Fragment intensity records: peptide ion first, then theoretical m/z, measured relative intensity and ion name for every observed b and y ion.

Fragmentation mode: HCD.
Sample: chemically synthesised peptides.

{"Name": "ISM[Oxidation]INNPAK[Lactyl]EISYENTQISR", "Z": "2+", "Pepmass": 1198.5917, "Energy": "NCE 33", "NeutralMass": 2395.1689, "mzs": [175.119,201.123,262.151,348.159,375.235,461.243,503.294,575.286,604.341,689.329,718.384,847.427,854.431,857.419,1010.490,1011.478,1057.535,1097.522,1098.534,1186.577,1210.606,1299.661,1339.649,1539.765,1610.802,1707.855,1821.898,1935.941], "intensities": [161,35,229,372,150,59,110,86,96,132,244,310,44,72,296,135,29,999,479,38,514,27,746,356,136,878,143,85], "assignment": ["y1","b2","y2","b3","y3","b4","y4","b5","y5","b6","y6","y7","y14²⁺","b8","y8","b17²⁺","b9","y9","y18²⁺","b10","y10","b11","y11","y12","y13","y14","y15","y16"]}

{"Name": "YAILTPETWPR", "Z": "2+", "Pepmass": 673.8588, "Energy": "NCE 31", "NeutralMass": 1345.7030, "mzs": [175.119,235.108,272.172,348.192,393.201,443.725,461.276,556.809,559.299,562.324,688.341,785.394,886.442,999.526,1112.610,1172.599,1183.647], "intensities": [362,999,220,333,163,175,27,13,207,35,64,792,424,573,100,17,42], "assignment": ["y1","b2","y2","b3","y6²⁺","y7²⁺","b4","y9²⁺","y4","b5","y5","y6","y7","y8","y9","b10","y10"]}

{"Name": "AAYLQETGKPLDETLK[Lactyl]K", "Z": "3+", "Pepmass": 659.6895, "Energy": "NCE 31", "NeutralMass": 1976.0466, "mzs": [143.081,147.113,306.145,347.229,419.229,460.313,508.287,530.277,547.287,561.361,572.335,600.845,644.333,651.369,676.330,690.403,715.891,759.378,779.920,834.399,836.462,917.993,953.512,962.494,1015.567,1143.662,1200.683,1301.731,1430.774,1558.832], "intensities": [380,465,845,339,142,127,303,11,15,157,78,54,10,239,36,170,314,15,410,24,323,171,40,21,999,27,116,142,16,6], "assignment": ["b2","y1","b3","y2","b4","y3","y8²⁺","b10²⁺","b5","y4","y9²⁺","y10²⁺","b12²⁺","y11²⁺","b6","y5","y12²⁺","b14²⁺","y13²⁺","b8","y14²⁺","y15²⁺","y16²⁺","b9","y8","y9","y10","y11","y12","y13"]}

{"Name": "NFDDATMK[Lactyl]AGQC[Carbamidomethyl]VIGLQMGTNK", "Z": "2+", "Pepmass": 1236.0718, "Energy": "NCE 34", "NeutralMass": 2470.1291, "mzs": [262.119,419.225,550.265,791.408,848.429,961.514,1676.846], "intensities": [597,718,683,408,999,482,941], "assignment": ["b2","y4","y5","y7","y8","y9","y15"]}

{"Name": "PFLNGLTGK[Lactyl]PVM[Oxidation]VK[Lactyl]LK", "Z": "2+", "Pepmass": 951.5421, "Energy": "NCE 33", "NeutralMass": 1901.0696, "mzs": [147.113,245.128,260.197,358.213,460.313,559.381,706.417,805.485,902.538,1102.654,1159.676,1260.723,1373.807,1430.829], "intensities": [86,999,112,238,227,100,108,14,645,49,179,181,49,123], "assignment": ["y1","b2","y2","b3","y3","y4","y5","y6","y7","y8","y9","y10","y11","y12"]}

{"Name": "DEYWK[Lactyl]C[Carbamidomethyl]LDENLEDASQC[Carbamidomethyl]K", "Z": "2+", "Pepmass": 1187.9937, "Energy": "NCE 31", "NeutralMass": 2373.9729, "mzs": [147.113,245.077,408.140,594.219,794.336,837.341,891.862,1130.480,1182.477,1193.510], "intensities": [325,628,999,484,255,39,12,54,20,126], "assignment": ["y1","b2","b3","b4","b5","y7","b13²⁺","y17²⁺","b8","y10"]}

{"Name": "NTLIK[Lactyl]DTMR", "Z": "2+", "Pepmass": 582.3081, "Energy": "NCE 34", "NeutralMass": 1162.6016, "mzs": [175.119,216.098,306.159,329.182,361.679,407.207,418.221,442.266,474.763,522.234,722.350,835.434,858.457,948.518,1049.566], "intensities": [285,356,33,157,38,210,84,21,21,282,926,999,26,642,26], "assignment": ["y1","b2","y2","b3","y5²⁺","y3","y6²⁺","b4","y7²⁺","y4","y5","y6","b7","y7","y8"]}